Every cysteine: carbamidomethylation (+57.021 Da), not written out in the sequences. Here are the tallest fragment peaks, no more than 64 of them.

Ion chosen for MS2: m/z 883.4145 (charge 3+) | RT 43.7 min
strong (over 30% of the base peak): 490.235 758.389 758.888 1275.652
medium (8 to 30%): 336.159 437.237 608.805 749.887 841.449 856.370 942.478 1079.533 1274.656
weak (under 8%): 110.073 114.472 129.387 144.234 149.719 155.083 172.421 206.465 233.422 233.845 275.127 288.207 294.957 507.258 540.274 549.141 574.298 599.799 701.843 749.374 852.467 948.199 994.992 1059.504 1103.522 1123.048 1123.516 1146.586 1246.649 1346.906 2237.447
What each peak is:
m/z 110.07: imm. H
m/z 288.21: y2
m/z 437.24: int IWH
m/z 540.27: y8(2+)
m/z 574.30: int IWHH
m/z 599.80: y9-H2O(2+)
m/z 608.81: y9(2+)
m/z 701.84: y10(2+)
m/z 758.39: y11(2+)
m/z 758.89: y11(2+) iso1
m/z 942.48: y7
m/z 1079.53: y8
Suggested sequence: ITNWDDMEKIWHHTFYNELR (fairly confident)
PTMs: none
Formula: C121H170N32O34S
Mass error: -2.3 ppm
Explained intensity: 56%
Residues whose order the peaks leave open: I1-K9, T14-E18, L19-R20

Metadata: Organism: Homo sapiens. The peptide ions were fragmented by HCD.